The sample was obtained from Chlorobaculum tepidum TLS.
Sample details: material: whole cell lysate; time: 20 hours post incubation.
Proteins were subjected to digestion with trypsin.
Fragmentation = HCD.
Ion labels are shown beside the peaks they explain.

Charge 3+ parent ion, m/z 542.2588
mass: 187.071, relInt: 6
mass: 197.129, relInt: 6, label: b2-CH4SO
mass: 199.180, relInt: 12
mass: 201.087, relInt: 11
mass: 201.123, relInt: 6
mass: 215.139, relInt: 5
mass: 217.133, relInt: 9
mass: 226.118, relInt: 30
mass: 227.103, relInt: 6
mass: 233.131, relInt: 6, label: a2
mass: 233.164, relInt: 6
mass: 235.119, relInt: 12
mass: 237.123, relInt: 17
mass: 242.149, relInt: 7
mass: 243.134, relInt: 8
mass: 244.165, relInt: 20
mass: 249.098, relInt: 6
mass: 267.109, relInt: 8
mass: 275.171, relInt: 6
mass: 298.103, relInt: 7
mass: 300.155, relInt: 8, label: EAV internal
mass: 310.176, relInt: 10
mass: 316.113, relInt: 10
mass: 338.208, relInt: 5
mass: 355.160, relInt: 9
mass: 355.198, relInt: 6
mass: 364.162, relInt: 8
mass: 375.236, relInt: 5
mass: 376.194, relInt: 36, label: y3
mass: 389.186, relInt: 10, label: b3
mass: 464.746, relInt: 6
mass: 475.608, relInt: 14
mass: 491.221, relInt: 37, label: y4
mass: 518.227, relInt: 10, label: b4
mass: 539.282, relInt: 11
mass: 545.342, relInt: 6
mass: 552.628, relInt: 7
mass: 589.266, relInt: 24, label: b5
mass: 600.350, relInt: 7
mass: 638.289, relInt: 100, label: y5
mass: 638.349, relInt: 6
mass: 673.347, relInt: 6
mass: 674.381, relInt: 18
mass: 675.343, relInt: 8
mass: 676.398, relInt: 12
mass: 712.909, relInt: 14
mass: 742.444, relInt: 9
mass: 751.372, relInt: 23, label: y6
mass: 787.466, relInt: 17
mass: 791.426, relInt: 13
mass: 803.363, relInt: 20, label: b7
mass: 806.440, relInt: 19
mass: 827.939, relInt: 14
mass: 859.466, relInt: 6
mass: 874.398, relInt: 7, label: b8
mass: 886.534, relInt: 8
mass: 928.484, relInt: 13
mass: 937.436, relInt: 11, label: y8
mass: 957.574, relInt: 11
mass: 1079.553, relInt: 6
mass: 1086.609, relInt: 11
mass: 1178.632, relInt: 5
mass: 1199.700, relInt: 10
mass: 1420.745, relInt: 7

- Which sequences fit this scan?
  M[Oxidation]LQEAVDALFDNSR [secure]
Further peaks fit a co-eluting peptide: AEPQLEAVIEEIKR (3+), giving b2 201.087, b5 539.282, y4 545.342, y5 674.381, y6 787.466, y7 886.534, y8 957.574, y9 1086.609, y10 1199.700